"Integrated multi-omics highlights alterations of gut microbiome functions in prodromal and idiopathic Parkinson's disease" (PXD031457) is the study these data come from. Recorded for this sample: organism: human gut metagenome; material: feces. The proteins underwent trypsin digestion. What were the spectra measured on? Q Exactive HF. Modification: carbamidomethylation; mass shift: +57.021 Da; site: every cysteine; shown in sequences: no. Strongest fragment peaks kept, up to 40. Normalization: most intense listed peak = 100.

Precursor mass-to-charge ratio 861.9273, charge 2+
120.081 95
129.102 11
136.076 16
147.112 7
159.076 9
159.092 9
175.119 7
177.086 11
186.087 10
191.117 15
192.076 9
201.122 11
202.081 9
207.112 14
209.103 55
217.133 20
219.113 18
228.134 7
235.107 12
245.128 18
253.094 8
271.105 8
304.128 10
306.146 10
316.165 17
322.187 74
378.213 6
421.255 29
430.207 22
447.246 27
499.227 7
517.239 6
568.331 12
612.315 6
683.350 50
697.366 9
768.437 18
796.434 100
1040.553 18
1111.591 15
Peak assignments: 177.086: y2+, 209.103: b2+, 322.187: b3+, 421.255: b4+, 683.350: b6+, 796.434: b7+, 447.246: b8++, 1040.553: b9+, 1111.591: b10+, 159.076: y2-H2O+, 306.146: y3-H2O+, 768.437: a7+, 186.087: int(AN), 191.117: int(FA-CO), 202.081: int(NS), 207.112: int(SF-CO), 217.133: int(PF-CO), 219.113: int(FA), 235.107: int(SF), 245.128: int(PF), 316.165: int(PFA), 430.207: int(PFAN), 517.239: int(PFANS), 120.081: Imm-F
Hits:
1. AHLVFDLPFANSSFAS (prob. 0.99)
Chemical formula: C81H115N19O23; Monoisotopic mass: 1721.8413 Da; Precursor mass error: -0.7 ppm; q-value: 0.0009